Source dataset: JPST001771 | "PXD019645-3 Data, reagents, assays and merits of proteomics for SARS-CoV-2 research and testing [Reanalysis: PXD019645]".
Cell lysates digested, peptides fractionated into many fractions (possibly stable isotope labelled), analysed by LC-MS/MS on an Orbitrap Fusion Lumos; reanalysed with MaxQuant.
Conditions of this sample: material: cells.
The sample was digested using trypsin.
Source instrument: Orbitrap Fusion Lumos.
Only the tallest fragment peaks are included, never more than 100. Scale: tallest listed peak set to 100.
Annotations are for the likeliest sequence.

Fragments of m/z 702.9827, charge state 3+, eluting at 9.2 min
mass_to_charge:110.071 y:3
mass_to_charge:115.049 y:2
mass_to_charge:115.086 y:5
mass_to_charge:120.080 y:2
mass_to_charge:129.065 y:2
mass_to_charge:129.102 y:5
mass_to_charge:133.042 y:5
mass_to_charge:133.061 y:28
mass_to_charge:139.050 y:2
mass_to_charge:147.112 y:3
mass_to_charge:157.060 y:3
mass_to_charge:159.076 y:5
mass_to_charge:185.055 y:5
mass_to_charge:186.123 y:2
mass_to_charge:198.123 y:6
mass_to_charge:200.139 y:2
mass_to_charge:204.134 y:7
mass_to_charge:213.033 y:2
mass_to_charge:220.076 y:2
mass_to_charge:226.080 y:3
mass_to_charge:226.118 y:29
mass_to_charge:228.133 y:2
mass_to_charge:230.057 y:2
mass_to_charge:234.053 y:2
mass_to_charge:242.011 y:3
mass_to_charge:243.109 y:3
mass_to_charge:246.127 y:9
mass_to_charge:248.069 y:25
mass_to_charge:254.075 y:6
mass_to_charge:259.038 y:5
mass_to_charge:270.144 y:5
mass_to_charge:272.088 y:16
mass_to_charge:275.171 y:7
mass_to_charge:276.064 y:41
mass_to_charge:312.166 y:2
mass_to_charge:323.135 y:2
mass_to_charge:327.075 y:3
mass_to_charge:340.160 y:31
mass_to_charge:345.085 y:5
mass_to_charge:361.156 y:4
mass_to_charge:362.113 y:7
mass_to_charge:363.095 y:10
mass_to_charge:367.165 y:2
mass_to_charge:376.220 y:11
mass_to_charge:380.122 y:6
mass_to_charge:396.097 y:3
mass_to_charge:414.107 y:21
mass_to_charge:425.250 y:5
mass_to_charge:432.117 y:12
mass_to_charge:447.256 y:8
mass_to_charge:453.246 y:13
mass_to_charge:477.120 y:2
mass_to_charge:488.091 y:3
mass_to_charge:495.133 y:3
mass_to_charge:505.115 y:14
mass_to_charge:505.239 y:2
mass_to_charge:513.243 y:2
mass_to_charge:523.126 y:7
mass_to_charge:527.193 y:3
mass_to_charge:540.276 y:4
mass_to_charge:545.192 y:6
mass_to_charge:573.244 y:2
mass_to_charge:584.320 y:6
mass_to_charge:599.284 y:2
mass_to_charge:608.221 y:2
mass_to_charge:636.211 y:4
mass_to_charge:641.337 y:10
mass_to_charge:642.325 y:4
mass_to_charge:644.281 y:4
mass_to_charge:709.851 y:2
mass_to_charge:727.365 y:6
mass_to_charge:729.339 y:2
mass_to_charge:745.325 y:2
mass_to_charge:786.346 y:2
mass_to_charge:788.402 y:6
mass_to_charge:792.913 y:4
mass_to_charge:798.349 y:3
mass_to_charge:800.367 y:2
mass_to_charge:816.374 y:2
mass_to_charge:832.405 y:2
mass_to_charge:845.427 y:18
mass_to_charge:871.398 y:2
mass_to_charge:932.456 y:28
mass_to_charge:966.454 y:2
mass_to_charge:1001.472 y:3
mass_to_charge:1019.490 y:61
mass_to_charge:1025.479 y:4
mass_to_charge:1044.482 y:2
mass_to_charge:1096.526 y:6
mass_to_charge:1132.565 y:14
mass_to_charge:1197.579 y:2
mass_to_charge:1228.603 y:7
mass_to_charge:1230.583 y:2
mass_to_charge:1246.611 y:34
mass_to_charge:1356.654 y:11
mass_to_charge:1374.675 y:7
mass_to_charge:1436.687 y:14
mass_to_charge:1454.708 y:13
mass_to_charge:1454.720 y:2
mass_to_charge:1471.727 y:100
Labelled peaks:
110.071: imm. H
120.080: imm. F
129.065: internal AG
129.102: y1-H2O+
133.042: imm. C(cam)
147.112: y1+
186.123: y2-H2O+
198.123: internal PQ-CO
200.139: internal NL-CO
204.134: y2+
226.118: internal PQ
228.133: internal NL
243.109: internal QN
248.069: a2+
275.171: y3+
276.064: b2+
312.166: y7-H2O++
340.160: internal PQN
345.085: b3-H2O+
361.156: internal SC[Carbamidomethyl]I
363.095: b3+
376.220: y4+
447.256: y5+
453.246: internal IPQN
495.133: a4+
505.115: b4-H2O+
523.126: b4+
540.276: internal PQNLS
584.320: y6+
636.211: b5+
641.337: y7+
727.365: y15-H2O++
788.402: y8+
792.913: y16++
845.427: y9+
932.456: y10+
1001.472: y11-H2O+
1019.490: y11+
1132.565: y12+
1228.603: y13-H2O+
1246.611: y13+
1356.654: y14-H2O+
1374.675: y14+
1454.708: y15-NH3+
1471.727: y15+
Likeliest peptide: DC[Carbamidomethyl]SC[Carbamidomethyl]IPQNLSSGFGHATAGK (99%)
Molecular formula: C86H135N27O31S2
Calculated monoisotopic mass: 2105.9259 Da
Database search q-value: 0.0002